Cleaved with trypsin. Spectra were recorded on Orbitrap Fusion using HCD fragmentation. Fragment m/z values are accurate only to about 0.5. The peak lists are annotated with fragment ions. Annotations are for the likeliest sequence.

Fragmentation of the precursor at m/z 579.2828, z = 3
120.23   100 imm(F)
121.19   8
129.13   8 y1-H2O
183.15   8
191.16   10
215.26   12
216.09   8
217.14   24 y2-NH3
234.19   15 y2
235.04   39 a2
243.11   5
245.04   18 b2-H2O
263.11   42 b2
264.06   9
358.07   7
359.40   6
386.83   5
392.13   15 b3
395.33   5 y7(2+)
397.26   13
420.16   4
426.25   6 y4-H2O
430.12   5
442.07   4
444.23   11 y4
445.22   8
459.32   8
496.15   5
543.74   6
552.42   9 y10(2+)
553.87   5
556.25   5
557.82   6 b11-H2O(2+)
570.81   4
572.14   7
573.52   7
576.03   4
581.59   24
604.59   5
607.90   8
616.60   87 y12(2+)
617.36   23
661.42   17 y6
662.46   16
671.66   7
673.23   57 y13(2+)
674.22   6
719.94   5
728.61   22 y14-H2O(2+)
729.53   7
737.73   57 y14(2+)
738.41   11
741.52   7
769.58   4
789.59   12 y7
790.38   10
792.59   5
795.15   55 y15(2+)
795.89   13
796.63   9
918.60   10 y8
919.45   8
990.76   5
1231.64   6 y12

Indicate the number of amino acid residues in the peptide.
The peptide has 16 residues.

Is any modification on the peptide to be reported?
The answer is yes: carbamidomethylation on C12.

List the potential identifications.
* FDELAGNAEKGC[+57.0215]PISK: 99%

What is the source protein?
OsmC family peroxiredoxin (BK022_12740, A0A1S1P070), residues 113 to 128 (other genes whose proteins hold it: 2).

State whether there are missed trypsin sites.
Cleavage did not occur after K10; the total is 1.

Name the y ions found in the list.
y2, y4, y6, y7, y8, y10, y12, y13, y14 and y15.